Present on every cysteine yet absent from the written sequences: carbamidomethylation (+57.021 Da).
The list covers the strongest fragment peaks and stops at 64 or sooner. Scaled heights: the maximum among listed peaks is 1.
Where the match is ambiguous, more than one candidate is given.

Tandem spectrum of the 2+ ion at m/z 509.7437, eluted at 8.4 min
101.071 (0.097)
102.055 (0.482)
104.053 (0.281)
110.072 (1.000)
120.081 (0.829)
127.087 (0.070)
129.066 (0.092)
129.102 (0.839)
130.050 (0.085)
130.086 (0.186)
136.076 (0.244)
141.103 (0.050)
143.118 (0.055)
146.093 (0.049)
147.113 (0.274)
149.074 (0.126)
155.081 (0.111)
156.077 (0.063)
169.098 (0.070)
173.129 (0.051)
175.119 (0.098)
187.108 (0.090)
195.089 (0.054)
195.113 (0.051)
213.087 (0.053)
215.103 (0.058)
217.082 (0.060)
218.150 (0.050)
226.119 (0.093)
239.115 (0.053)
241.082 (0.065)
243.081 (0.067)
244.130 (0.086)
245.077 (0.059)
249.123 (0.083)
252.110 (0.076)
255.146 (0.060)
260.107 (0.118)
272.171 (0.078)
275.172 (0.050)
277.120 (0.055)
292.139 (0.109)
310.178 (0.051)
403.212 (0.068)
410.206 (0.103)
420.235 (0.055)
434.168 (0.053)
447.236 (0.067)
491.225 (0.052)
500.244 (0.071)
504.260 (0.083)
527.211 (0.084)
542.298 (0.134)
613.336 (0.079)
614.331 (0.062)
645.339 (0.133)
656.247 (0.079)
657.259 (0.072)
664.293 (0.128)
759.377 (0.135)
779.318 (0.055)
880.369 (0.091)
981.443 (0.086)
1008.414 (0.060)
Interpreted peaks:
147.113,y1
310.178,y2
447.236,y3
645.339,y5
759.377,y6
260.107,b2
129.102,y1-H2O
130.086,y1-NH3
243.081,b2-NH3
101.071,immonium Q
104.053,immonium M
110.072,immonium H
136.076,immonium Y
Possible sequences:
1. MQNPTHYK (confidence 99%)
Formula: C44H67N13O13S
Calculated monoisotopic mass: 1017.4702 Da
Species: Saccharomyces cerevisiae
Measured neutral mass: 1017.473 Da
Order taken from the database: M1-Q2, P4-T5

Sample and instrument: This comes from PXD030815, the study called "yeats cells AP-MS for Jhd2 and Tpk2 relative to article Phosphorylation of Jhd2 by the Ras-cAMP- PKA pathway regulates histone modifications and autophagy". Organism: Saccharomyces cerevisiae. Sample details: material: affinity-purified protein complexes from cell lysate; medium: YPD rich medium; time: grown to OD600 1.0; extract: anti-FLAG or IgG bead affinity purification, on-bead trypsin digest. The proteins underwent trypsin digestion. Recorded with HCD fragmentation (instrument: Q Exactive HF).